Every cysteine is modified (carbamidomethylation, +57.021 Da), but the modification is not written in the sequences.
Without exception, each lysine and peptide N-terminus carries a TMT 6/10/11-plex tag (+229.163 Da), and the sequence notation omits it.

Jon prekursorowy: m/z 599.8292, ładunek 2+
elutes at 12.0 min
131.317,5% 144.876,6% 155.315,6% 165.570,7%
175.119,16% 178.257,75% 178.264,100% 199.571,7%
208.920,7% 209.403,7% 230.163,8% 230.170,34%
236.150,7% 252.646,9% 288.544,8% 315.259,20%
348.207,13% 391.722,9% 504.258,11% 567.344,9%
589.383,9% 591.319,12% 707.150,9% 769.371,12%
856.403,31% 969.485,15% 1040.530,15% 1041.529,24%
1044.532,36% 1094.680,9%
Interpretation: ISHQSQNR (confidence 99%)
Chemical formula: C46[13C]4H84N17[15N]O16 | Monoisotopic mass: 1197.6417 Da | Error: +1.8 ppm | Matched intensity: 31% | Backbone bonds with an ion: 6 of 7 | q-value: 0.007 | Taxon: Cricetulus griseus | Precursor neutral mass: 1197.644 Da | Residues whose order the peaks leave open: Q6-N7
Peak assignments:
131.317,5% [none] 144.876,6% [none] 155.315,6% [none] 165.570,7% [none]
175.119,16% [y1] 178.257,75% [none] 178.264,100% [none] 199.571,7% [none]
208.920,7% [none] 209.403,7% [none] 230.163,8% [none] 230.170,34% [cleaved tag]
236.150,7% [none] 252.646,9% [none] 288.544,8% [none] 315.259,20% [a1]
348.207,13% [b4 2+] 391.722,9% [b5 2+] 504.258,11% [y4] 567.344,9% [b3]
589.383,9% [none] 591.319,12% [parent-NH3 2+] 707.150,9% [none] 769.371,12% [y6]
856.403,31% [y7] 969.485,15% [none] 1040.530,15% [none] 1041.529,24% [none]
1044.532,36% [none] 1094.680,9% [none]

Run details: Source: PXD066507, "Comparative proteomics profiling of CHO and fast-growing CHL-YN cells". The sample was obtained from Cricetulus griseus. Recorded for this sample: tmt channels: CHO-K1-IgG cells, CHL-YN-IgG cells, lung tissue (triplicates); fraction: 24. Digest: trypsin. Acquired on Orbitrap Fusion Lumos with HCD.